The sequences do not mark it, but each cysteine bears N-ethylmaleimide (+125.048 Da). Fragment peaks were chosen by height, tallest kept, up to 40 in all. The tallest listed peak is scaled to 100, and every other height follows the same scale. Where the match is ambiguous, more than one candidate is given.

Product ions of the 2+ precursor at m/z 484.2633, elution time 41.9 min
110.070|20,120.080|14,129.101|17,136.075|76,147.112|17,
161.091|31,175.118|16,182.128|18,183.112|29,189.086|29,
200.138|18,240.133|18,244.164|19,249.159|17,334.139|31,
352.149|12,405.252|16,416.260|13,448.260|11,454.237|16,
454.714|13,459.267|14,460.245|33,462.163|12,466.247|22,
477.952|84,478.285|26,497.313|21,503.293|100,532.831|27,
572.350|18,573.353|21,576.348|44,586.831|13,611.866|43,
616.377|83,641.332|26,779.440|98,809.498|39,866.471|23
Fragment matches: 175.118 = y1 +R, 416.260 = y3 +LQ, 503.293 = y4 +S, 616.377 = y5 +L, 779.440 = y6 +Y, 866.471 = y7 +S, 189.086 = b2 +TS, 352.149 = b3 +Y, 334.139 = b3-18, 161.091 = a2, 136.075 = imm(Y)
ID: TSYLSLQR
Confidence: 0.99
Also possible: n/a
Modified residues: none
Elemental formula: C42H70N12O14
Theoretical neutral mass: 966.5134 Da
Error: -1.4 ppm
Share of listed intensity explained: 43%
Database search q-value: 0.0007
Precursor neutral mass: 966.512 Da

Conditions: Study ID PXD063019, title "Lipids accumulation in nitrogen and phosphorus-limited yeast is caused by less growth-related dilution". Species listed for the study: Yarrowia lipolytica and Rhodotorula toruloides. Protease for the digest: trypsin. MS2 fragmentation method: HCD.